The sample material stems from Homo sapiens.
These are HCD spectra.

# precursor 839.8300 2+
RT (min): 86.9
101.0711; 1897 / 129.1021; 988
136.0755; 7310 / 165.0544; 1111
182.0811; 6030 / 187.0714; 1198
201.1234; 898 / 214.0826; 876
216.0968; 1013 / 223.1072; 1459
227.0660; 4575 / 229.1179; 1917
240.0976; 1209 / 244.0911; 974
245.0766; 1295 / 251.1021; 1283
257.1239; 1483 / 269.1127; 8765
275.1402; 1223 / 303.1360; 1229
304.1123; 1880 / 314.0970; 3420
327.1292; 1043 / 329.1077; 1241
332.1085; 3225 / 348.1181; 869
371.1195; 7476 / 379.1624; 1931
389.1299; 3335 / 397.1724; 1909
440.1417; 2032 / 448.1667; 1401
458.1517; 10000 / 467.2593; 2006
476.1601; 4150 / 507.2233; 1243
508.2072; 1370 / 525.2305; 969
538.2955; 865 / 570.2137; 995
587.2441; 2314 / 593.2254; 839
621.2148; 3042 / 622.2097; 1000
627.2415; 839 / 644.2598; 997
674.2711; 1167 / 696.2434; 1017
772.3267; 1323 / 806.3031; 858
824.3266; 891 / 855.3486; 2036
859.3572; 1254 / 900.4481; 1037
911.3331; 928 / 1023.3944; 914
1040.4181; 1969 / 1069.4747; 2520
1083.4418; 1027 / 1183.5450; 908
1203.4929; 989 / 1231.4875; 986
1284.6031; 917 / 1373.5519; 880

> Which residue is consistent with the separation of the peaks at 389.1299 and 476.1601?
With a residue mass of 87.0320, serine (S) matches the gap of 87.0302.

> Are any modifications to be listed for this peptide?
Yes, it is modified: acetylation on the N-terminus.

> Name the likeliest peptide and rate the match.
[Acetyl]-SDSGSYGQSGGEQQSY (0.99)

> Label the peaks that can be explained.
101.0711 -> Imm-Q, 136.0755 -> Imm-Y, 182.0811 -> y1, 187.0714 -> int. GE, 216.0968 -> int. QS, 227.0660 -> b2-H2O, 244.0911 -> int. GGE, 245.0766 -> b2, 251.1021 -> y2-H2O, 257.1239 -> int. QQ, 269.1127 -> y2, 304.1123 -> a3, 314.0970 -> b3-H2O, 332.1085 -> b3, 371.1195 -> b4-H2O, 379.1624 -> y3-H2O, 389.1299 -> b4, 397.1724 -> y3, 448.1667 -> a5, 458.1517 -> b5-H2O, 476.1601 -> b5, 507.2233 -> y4-H2O, 508.2072 -> y4-NH3, 525.2305 -> y4, 621.2148 -> b6-H2O, 696.2434 -> b7, 806.3031 -> b8-H2O, 855.3486 -> y8, 911.3331 -> b9, 1023.3944 -> y10-NH3, 1040.4181 -> y10, 1203.4929 -> y11